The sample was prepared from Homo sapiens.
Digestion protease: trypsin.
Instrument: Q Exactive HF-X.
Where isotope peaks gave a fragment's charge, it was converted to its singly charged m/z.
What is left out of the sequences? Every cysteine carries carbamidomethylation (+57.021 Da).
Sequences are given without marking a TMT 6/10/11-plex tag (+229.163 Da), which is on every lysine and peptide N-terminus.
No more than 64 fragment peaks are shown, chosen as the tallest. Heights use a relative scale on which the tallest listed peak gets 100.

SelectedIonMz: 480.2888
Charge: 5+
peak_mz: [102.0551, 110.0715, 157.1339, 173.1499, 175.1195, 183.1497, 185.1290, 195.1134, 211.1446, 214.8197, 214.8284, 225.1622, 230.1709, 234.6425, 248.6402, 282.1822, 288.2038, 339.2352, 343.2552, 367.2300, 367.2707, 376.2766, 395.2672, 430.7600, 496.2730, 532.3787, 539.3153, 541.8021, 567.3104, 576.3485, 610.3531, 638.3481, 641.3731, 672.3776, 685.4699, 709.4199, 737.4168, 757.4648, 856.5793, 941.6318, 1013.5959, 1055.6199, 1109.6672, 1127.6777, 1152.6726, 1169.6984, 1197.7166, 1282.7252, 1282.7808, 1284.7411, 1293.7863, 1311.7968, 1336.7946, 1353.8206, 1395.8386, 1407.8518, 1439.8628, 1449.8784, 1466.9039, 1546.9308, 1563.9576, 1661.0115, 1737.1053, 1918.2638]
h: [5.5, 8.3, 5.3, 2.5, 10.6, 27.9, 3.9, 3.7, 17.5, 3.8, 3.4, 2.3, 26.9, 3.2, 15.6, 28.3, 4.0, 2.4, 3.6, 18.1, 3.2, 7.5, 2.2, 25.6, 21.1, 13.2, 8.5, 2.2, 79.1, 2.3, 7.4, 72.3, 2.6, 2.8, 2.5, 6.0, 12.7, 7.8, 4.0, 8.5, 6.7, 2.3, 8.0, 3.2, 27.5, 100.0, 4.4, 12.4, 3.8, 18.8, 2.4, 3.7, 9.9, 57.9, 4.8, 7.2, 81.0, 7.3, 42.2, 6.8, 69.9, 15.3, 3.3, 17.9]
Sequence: HEAAVPPLAIPSARPEKR
Chance of being right: 0.99
Mods: only the fixed ones; Elemental formula: C102[13C]8H183N29[15N]2O28; Monoisotopic mass: 2396.4058 Da; Bonds covered: 12 of 17; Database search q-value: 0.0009; Neutral mass: 2396.408 Da; Order taken from the database: P11-E16
Fragment annotation:
| m/z | ion |
|---|---|
| 102.0551 | E immonium |
| 110.0715 | H immonium |
| 157.1339 | internal LA-28 |
| 175.1195 | y1 |
| 183.1497 | internal PL-28 |
| 185.1290 | internal LA |
| 195.1134 | internal PP |
| 211.1446 | internal PL |
| 230.1709 | tag ion |
| 248.6402 | b2(2+) |
| 282.1822 | internal PLA |
| 339.2352 | a1 |
| 367.2300 | b1 |
| 395.2672 | internal PLAI |
| 496.2730 | b2 |
| 532.3787 | y2 |
| 539.3153 | a3 |
| 567.3104 | b3 |
| 576.3485 | y8-18(2+) |
| 610.3531 | a4 |
| 638.3481 | b4 |
| 709.4199 | a5 |
| 737.4168 | b5 |
| 1055.6199 | y7-17 |
| 1152.6726 | y8-17 |
| 1169.6984 | y8 |
| 1282.7808 | y9 |
| 1336.7946 | y10-17 |
| 1353.8206 | y10 |
| 1449.8784 | y11-17 |
| 1466.9039 | y11 |
| 1546.9308 | y12-17 |
| 1563.9576 | y12 |
| 1661.0115 | y13 |